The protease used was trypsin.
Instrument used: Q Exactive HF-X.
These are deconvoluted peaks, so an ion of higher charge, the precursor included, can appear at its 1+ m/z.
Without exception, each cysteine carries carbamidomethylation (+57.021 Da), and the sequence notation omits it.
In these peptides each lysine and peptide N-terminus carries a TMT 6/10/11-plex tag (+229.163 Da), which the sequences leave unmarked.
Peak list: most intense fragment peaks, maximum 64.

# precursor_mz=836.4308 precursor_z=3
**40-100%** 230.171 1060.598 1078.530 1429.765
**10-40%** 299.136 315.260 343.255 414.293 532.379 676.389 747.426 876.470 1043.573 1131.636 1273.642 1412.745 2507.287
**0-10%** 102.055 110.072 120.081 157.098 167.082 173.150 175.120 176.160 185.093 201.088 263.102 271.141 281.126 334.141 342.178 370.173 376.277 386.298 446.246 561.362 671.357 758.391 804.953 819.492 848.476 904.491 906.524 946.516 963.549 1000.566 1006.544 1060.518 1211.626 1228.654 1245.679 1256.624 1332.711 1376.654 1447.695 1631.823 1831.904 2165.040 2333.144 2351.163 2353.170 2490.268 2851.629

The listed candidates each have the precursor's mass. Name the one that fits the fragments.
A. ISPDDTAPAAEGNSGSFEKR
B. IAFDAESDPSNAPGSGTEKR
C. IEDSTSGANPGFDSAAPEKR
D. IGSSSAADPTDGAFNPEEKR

(B)
b and y ions with a match: 5 for A, 22 for B, 5 for C and 5 for D.

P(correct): 99%
Ion assignments: 1429.77 is y_12+, 1060.60 is y_8+, 1078.53 is b_8+, 230.17 is tag ion, 676.39 is b_4+, 2507.29 is prec+, 343.26 is b_1+, 414.29 is b_2+, 876.47 is b_6+, 747.43 is b_5+, 315.26 is a_1+, 532.38 is y_2+, 1131.64 is y_9+, 1043.57 is y_8-NH3+, 1412.75 is y_12-NH3+, 299.14 is PSN internal, 175.12 is y_1+, 1245.68 is y_10+, 561.36 is b_3+, 370.17 is PSNA internal, 1332.71 is y_11+, 185.09 is PS internal, 102.06 is immonium E, 281.13 is PSN-H2O internal, 1060.52 is b_8-H2O+, 334.14 is AFD internal, 1831.90 is y_16+, 157.10 is PS-CO internal, 819.49 is y_5+, 2165.04 is y_19+, 1631.82 is y_14+, 167.08 is PS-H2O internal, 1447.70 is b_12+, 1228.65 is y_10-NH3+, 906.52 is y_6+, 848.48 is a_6+, 201.09 is AE internal, 386.30 is a_2+, 946.52 is y_7-NH3+, 963.55 is y_7+, 263.10 is FD internal, 120.08 is immonium F, 1376.65 is b_11+